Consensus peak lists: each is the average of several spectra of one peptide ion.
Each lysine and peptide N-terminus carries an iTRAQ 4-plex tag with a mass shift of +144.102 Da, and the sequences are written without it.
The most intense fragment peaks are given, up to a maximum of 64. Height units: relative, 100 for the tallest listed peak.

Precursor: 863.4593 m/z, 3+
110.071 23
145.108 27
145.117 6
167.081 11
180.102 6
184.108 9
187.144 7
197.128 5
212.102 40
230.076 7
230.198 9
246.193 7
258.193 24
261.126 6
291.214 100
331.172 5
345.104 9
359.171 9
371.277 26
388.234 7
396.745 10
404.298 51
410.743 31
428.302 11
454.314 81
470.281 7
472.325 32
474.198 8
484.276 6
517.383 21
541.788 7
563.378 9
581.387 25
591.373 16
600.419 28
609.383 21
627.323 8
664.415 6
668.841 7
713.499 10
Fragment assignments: y1 291.214, y2 404.298, y3 517.383, y4 664.415, b1 258.193, b2 371.277, b3 472.325, b4 609.383, b6(2+) 410.743, b7(2+) 484.276, b8(2+) 541.788, b10(2+) 627.323, y4-64 600.419, y5-64 713.499, b3-18 454.314, b4-18 591.373, b11-18(2+) 668.841, a1 230.198, a4 581.387, int(PN-28) 184.108, int(PN) 212.102, int(DN) 230.076, int(IM(+15.99)) 261.126, int(DND) 345.104, int(PNF) 359.171, int(PNFN(+0.98)) 474.198, Imm-H 110.071, whole tag 145.108
Candidate peptides:
  IITHPNFN(+0.98)GNTLDNDIM(+15.99)LIK (0.95)
Chemical formula: C109[13C]6H186N28[15N]2O35S
Explained intensity: 88%

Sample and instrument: Sample source (organism): Arabidopsis thaliana. The spectra were recorded with HCD fragmentation.